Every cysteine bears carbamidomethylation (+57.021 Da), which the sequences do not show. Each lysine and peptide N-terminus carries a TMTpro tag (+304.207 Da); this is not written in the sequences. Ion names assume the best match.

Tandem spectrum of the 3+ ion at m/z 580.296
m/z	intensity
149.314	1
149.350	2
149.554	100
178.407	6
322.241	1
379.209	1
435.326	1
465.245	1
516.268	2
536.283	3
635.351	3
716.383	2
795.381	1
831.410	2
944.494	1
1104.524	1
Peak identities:
y3	379.209
y4	516.268
y6	716.383
y7	831.410
y8	944.494
y9	1104.524
b1	465.245
b2	536.283
b3	635.351
b4	795.381
Best hit: CAVCLDTVHFGR, probability 0.90
Intensity explained: 14%
Cleavages seen: 8 of 11
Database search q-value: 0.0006
Residues whose order the peaks leave open: T7-V8, F10-R12

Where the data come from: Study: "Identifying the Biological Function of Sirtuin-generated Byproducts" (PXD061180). Derived from Homo sapiens. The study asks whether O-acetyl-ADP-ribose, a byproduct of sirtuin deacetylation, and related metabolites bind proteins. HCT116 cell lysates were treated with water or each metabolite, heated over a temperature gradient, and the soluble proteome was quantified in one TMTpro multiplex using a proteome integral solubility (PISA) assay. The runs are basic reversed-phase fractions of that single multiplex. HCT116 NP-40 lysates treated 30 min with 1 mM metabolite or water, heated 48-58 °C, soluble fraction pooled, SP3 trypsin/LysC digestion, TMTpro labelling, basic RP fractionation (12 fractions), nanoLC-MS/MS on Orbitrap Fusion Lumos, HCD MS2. Recorded for this sample: strain: HCT116; material: cell lysate; extract: soluble fraction after 48-58 °C heat gradient; multiplexed treatments: water control, O-acetyl-ADP-ribose, ADP-ribose, nicotinamide, NAD, AMP (1 mM each). The protease here was trypsin. The instrument was Orbitrap Fusion Lumos, and the fragmentation method was HCD.